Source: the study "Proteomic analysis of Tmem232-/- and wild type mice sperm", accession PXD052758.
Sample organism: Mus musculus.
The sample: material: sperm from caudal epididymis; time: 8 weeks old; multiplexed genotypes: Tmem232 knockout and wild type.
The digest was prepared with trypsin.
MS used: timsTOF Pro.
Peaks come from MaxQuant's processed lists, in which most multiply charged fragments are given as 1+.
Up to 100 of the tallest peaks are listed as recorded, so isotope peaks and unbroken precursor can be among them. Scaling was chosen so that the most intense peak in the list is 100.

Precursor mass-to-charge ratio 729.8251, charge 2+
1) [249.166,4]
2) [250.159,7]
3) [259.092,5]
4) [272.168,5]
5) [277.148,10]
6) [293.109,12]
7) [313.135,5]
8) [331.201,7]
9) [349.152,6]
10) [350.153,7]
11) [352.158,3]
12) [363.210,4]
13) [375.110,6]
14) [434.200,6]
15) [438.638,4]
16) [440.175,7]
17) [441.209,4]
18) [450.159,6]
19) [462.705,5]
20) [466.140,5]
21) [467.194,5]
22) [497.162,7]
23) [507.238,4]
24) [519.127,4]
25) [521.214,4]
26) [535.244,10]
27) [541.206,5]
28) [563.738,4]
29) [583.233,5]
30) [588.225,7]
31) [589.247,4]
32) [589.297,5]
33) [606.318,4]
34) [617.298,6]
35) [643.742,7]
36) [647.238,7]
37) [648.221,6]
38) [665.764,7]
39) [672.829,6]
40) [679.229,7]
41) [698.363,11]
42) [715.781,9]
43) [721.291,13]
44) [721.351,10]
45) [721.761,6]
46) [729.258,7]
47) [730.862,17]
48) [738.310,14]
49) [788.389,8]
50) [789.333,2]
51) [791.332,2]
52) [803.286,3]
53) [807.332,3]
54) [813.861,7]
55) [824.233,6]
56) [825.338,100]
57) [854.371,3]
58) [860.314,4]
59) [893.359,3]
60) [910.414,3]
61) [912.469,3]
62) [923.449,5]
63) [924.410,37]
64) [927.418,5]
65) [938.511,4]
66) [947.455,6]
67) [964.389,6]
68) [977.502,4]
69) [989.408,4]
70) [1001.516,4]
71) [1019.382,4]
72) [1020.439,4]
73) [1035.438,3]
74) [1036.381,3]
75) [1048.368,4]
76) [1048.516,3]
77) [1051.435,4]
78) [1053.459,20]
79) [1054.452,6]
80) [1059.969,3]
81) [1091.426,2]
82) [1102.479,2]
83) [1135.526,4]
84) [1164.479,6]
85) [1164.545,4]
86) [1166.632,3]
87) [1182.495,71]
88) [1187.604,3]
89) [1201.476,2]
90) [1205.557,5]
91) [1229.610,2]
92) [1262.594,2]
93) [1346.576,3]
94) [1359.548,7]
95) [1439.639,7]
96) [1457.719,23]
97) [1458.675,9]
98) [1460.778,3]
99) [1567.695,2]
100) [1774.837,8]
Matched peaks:
* 259.092 = int EE
* 462.705 = y8 2+
* 535.244 = b4
* 583.233 = y10-NH3 2+
* 721.291 = y6-NH3
* 721.351 = b6
* 738.310 = y6
* 807.332 = y7-H2O
* 825.338 = y7
* 924.410 = y8
* 1035.438 = y9-H2O
* 1053.459 = y9
* 1164.479 = y10-H2O
* 1182.495 = y10
What it could be:
#1 LYEEVSSC(cam)ENTK - 90%
Modifications: carbamidomethylation on C8; Calculated monoisotopic mass: 1457.6344 Da; Precursor error: +0.8 ppm; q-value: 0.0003; Protein: Dynein axonemal heavy chain 17 (Dnah17, Q69Z23); Residues: 1042-1053; Organism: Mus musculus; Precursor neutral mass: 1457.636 Da; Residues whose order the peaks leave open: L1-Y2, S7-K12